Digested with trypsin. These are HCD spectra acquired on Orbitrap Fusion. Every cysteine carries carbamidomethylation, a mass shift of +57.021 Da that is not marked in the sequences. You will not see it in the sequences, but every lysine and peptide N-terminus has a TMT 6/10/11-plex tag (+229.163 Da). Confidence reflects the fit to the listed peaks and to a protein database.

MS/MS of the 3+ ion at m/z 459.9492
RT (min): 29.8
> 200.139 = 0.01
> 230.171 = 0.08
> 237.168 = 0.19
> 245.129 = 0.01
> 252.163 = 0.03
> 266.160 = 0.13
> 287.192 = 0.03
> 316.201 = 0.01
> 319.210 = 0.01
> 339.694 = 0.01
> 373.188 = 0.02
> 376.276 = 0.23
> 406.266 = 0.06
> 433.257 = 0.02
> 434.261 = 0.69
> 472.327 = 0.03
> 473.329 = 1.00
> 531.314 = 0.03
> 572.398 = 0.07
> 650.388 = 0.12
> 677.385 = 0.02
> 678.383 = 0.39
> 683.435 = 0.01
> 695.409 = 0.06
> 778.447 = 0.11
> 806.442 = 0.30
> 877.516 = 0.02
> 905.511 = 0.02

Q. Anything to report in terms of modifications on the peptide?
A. No modification to report.

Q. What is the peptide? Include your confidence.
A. {"GFPFQVPK": "99%"}

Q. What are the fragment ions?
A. tag ion 230.17, y2++ 237.17, FP internal 245.13, b1 287.19, PFQ internal 373.19, y1 376.28, a2 406.27, b2 434.26, y2 473.33, b3 531.31, y3 572.40, a4 650.39, b4 678.38, y4-NH3 683.44, a5 778.45, b5 806.44, a6 877.52, b6 905.51

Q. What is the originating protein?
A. peptidylprolyl isomerase (CHLRE_03g189800v5, A8IRU6), residues 200 to 207.

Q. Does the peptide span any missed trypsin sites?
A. No missed cleavages.

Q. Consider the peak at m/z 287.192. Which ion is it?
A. The ion b1 accounts for m/z 287.192: the first residue (G), charge 1+.